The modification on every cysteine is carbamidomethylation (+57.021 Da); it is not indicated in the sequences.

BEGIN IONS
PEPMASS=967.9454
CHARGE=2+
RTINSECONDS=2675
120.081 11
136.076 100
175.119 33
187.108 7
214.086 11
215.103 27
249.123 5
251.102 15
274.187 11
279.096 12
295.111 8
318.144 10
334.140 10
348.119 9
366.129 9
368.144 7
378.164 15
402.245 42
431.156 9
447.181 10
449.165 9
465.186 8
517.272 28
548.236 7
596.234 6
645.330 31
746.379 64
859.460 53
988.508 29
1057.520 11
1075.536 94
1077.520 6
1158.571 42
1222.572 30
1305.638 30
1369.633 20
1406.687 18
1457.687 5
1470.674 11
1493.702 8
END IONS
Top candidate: VDYSTFM(ox)SELTQDQVR (99%)
Mods: oxidation on M7
Elemental formula: C82H127N21O31S
Theoretical neutral mass: 1933.8728 Da
Precursor mass error: +1.8 ppm
Cleavages seen: 14 of 15
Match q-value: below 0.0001
Ion assignments: 175.12: y1 | 274.19: y2 | 402.25: y3 | 517.27: y4 | 645.33: y5 | 746.38: y6 | 859.46: y7 | 988.51: y8 | 1075.54: y9 | 1222.57: y10 | 1369.63: y11 | 1470.67: y12 | 215.10: b2 | 378.16: b3 | 1057.52: y9-H2O | 1158.57: y10-CH4SO | 1305.64: y11-CH4SO | 1406.69: y12-CH4SO | 548.24: b5-H2O | 187.11: a2 | 249.12: int TF | 251.10: int YS | 279.10: int DY | 295.11: int FM(ox) | 348.12: int DYS-H2O | 366.13: int DYS | 120.08: imm F | 136.08: imm Y

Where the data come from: Digested with trypsin. Measured on Q Exactive (HCD).